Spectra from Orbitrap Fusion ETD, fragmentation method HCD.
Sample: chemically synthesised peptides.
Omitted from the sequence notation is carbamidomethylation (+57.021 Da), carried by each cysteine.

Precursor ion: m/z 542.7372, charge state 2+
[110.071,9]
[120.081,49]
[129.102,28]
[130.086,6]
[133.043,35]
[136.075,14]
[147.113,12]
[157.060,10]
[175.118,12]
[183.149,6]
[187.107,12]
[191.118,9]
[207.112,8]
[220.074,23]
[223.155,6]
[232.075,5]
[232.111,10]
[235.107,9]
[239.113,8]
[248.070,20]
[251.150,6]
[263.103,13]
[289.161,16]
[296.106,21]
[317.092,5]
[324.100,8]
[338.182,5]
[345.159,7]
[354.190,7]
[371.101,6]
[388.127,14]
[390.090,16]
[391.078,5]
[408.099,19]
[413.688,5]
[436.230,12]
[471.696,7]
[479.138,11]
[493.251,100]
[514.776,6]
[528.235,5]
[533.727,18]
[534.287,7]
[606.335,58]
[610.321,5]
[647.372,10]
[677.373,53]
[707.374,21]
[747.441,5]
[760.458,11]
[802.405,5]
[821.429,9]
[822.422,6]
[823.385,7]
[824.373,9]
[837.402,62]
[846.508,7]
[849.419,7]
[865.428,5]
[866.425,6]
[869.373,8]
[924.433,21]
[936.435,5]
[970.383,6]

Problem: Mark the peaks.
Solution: F immonium 120.081, a1 133.043, y1 175.118, a2 220.074, int. CA 232.075, b2 248.070, y3 289.161, int. CAL 345.159, b3-H2O 390.090, b3 408.099, y4 436.230, b4 479.138, y5 493.251, prec-H2O++ 533.727, y6 606.335, y7 677.373, y8 837.402, y9 924.433

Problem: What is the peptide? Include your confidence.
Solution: CSCALGFGGR - very high, 99%